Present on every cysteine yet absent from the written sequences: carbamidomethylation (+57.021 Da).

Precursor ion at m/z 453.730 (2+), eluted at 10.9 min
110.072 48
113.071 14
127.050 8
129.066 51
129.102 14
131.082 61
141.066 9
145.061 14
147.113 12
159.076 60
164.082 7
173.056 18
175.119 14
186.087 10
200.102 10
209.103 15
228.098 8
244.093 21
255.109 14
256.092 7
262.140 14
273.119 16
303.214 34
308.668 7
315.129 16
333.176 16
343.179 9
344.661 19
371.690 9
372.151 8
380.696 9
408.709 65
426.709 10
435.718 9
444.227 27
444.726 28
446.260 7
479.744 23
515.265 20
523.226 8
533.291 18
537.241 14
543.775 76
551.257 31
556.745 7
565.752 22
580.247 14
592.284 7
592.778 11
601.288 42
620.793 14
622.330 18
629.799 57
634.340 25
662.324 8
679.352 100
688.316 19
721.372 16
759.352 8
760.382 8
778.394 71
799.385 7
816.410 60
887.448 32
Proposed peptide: GAGSTSLADK (99%)
Molecular formula: C36H63N11O16
Explained intensity: 23%
Protein: Obg-like ATPase 1 (A0A0F7SGJ1)
Taxon: Phaffia rhodozyma
Observed mass: 905.445 Da
Stretches of unproven order: G1-A2
Peak identities: 778.39 (y8), 129.07 (b2), 444.73 (p-H2O++), 634.34 (y6), 533.29 (y5), 721.37 (y7), 273.12 (b4), 333.18 (y3), 255.11 (b4-H2O), 262.14 (y2), 129.10 (y1-H2O), 147.11 (y1), 186.09 (b3), 380.70 (y8-H2O++), 760.38 (y8-H2O), 446.26 (y4), 308.67 (y6-H2O++)

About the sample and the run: The sample was prepared from Phaffia rhodozyma. Sample details: strain: CBS 6938; material: cells; time: 12 h culture; extract: K-ε-GG ubiquitin remnant peptide enrichment. The peptides result from digestion with trypsin. Mass spectrometer Q Exactive HF-X, fragmentation HCD.